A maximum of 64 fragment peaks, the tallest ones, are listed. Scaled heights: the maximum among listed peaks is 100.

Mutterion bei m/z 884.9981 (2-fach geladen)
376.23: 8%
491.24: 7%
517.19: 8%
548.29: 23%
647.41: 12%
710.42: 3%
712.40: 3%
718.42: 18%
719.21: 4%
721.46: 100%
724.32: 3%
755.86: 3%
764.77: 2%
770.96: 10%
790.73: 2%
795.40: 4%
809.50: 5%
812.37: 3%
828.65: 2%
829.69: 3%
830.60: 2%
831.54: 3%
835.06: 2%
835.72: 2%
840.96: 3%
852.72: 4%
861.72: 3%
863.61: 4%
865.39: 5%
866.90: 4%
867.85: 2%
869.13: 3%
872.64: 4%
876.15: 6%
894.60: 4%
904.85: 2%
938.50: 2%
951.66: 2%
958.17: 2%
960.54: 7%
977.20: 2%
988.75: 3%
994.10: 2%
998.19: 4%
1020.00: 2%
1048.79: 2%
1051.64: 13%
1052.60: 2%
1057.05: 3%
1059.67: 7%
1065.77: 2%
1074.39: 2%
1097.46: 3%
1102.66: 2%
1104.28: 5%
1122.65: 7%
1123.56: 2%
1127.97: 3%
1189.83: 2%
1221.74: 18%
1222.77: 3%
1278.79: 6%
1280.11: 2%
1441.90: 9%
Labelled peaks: y1 = 376.23 | y2 = 491.24 | y3 = 548.29 | y4 = 647.41 | y5 = 718.42 | y6 = 831.54 | y7 = 960.54 | y8 = 1059.67 | y12 = 1441.90 | y12^2+ = 721.46 | y13^2+ = 770.96 | b7 = 710.42 | b8 = 809.50 | b9 = 938.50 | b10 = 1051.64 | b11 = 1122.65 | b12 = 1221.74 | b13 = 1278.79 | precursor-H2O^2+ = 876.15 | b10 M+1 = 1052.60 | b11 M+1 = 1123.56 | b12 M+1 = 1222.77
Candidate peptides:
  DIVPGDIVEIAVGDK[+229.1629] | 0.99
Elemental formula: C76[13C]4H134N17[15N]O26
Explained intensity: 68%
Cleavages seen: 10 of 14
Protein's organism: Homo sapiens
Measured neutral mass: 1767.982 Da

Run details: Species of origin: Homo sapiens. Conditions of this sample: strain: SH-SY5Y; material: cell lysate; extract: streptavidin enrichment of probe-labelled proteins. The proteins were cleaved with trypsin. Run on Orbitrap Fusion Lumos, fragmented with CID. Fragments were measured at unit resolution, so match them within 0.5 m/z.